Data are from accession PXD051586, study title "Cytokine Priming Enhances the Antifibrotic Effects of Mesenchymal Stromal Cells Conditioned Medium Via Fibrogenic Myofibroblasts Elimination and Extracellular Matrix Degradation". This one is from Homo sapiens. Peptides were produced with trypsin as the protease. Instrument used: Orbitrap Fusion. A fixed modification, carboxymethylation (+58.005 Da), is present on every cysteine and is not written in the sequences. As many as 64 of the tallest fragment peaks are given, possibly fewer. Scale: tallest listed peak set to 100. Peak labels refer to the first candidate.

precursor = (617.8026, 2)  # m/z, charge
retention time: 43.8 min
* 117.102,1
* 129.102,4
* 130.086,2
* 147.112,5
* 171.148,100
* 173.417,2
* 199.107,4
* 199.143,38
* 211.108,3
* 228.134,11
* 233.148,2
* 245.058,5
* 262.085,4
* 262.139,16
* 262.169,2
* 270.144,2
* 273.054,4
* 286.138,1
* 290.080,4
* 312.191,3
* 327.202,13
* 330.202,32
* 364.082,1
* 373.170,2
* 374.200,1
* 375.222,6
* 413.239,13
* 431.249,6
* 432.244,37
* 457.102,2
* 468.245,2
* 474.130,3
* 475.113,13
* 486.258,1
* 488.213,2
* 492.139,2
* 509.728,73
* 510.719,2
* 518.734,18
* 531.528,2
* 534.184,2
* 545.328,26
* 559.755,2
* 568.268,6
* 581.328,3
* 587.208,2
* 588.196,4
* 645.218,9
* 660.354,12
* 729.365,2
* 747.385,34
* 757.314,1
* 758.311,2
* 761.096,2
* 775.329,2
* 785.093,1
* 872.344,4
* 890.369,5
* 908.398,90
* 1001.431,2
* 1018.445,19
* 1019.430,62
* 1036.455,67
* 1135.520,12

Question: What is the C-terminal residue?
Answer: K = lysine.

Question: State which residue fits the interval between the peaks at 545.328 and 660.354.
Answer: Taking the difference yields 115.026, in agreement with aspartate (D), residue mass 115.027.

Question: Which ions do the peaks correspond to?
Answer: 147.112 = y1+ | 262.139 = y2+ | 375.222 = y3+ | 432.244 = y4+ | 545.328 = y5+ | 660.354 = y6+ | 747.385 = y7+ | 374.200 = y7++ | 908.398 = y8+ | 1036.455 = y9+ | 518.734 = y9++ | 1135.520 = y10+ | 568.268 = y10++ | 199.143 = b2+ | 327.202 = b3+ | 488.213 = b4+ | 129.102 = y1-H2O+ | 130.086 = y1-NH3+ | 1018.445 = y9-H2O+ | 1019.430 = y9-NH3+ | 509.728 = y9-H2O++ | 559.755 = y10-NH3++ | 171.148 = a2+ | 228.134 = int. VQ | 262.085 = int. QC-CO | 286.138 = int. DLG | 290.080 = int. QC | 364.082 = int. CSD | 373.170 = int. SDLG | 492.139 = int. QCSD

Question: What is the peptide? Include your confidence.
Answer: VVQCSDLGLDK - 99%